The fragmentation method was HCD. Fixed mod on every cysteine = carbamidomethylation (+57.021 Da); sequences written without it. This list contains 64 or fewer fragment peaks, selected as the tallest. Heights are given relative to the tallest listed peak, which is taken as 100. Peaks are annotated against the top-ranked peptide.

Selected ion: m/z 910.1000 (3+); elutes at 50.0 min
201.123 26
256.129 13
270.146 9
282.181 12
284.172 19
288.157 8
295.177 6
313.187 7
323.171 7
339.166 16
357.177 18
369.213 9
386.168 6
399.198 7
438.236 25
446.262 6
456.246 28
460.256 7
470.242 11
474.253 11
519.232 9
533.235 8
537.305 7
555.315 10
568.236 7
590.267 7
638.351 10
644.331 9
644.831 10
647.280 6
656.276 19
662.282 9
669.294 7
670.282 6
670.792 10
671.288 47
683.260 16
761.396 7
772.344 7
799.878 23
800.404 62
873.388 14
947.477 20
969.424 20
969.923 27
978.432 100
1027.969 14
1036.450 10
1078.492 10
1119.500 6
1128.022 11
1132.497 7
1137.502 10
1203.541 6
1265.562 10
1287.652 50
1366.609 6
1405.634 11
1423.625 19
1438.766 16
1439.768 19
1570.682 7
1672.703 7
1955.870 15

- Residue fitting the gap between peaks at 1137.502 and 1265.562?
  The gap equals 128.060 and corresponds to glutamine (Q), which has a residue mass of 128.059.

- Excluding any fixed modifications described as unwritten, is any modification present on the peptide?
  No modifications to list.

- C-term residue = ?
  Lysine (K)

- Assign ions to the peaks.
  284.17 y2+, 399.20 y3+, 772.34 y6+, 873.39 y7+, 1036.45 y8+, 1137.50 y9+, 1265.56 y10+, 1366.61 y11+, 1423.63 y12+, 1570.68 y13+, 1955.87 y17+, 978.43 y17++, 1027.97 y18++, 1078.49 y19++, 1128.02 y20++, 201.12 b2+, 288.16 b3+, 474.25 b5+, 1119.50 y9-H2O+, 1405.63 y12-H2O+, 969.42 y17-H2O++, 969.92 y17-NH3++, 270.15 b3-H2O+, 357.18 b4-H2O+, 456.25 b5-H2O+, 555.32 b6-H2O+, 1287.65 b13-H2O+, 446.26 a5+, 386.17 int. PSSN, 533.24 int. PSSNF

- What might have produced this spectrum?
    SLSSVVTVPSSNFGTQTYTCNVDHK 0.99

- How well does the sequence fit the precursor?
  m/z calculated: 910.1009. Resulting error: -1.0 ppm.

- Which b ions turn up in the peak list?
  b2, b3 and b5.